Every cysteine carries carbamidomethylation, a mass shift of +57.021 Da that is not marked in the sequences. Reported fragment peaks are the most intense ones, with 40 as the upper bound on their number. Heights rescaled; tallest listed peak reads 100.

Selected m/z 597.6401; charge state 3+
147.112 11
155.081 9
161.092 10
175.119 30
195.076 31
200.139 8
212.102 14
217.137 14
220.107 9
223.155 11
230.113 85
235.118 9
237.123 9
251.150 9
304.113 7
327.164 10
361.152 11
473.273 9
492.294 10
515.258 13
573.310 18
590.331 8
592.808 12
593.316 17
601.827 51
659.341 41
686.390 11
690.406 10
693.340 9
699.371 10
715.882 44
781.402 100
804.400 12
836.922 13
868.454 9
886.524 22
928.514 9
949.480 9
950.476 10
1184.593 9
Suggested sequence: TQMLDQEELLASTRR (firm)
Calculated monoisotopic mass: 1789.8992 Da
Backbone bonds with an ion: 7 of 14
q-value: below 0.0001
Protein's organism: Homo sapiens
Measured neutral mass: 1789.898 Da
Fragment ions: y1 +R (175.119); y5 (590.331); y8(2+) +ELL (473.273); y10(2+) +QE (601.827); y11(2+) +D (659.341); y12(2+) +L (715.882); y13(2+) +M (781.402); b2 +TQ (230.113); b3 +M (361.152); y4-H2O(2+) (251.150); y5-NH3 (573.310); y6-NH3 (686.390); y8-NH3 (928.514); y10-NH3(2+) (593.316); y14-NH3(2+) (836.922); b2-H2O (212.102)

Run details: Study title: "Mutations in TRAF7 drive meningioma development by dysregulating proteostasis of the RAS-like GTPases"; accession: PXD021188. Sample from Homo sapiens. Sample details: material: primary meningeal cells; extract: tryptic digest, total proteome. The proteins were cleaved with trypsin. MS used: Q Exactive HF.